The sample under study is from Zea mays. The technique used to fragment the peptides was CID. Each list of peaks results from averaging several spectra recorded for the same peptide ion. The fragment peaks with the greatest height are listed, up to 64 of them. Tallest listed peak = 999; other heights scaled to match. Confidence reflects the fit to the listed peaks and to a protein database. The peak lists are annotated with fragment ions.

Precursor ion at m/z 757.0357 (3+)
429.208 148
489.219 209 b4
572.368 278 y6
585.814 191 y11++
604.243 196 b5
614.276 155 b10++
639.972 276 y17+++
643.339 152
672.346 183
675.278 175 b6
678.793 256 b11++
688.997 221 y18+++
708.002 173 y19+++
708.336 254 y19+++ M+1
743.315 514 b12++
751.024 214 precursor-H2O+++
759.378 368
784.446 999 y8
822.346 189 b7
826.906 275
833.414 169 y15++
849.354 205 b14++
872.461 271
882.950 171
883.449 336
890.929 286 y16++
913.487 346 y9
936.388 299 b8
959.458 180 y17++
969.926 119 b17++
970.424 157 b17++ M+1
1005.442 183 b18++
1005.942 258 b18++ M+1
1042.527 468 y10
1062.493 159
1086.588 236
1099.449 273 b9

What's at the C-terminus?
K, lysine.

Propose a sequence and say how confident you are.
FGFHDAFNYKEEPDLGAALK (prob. 99%)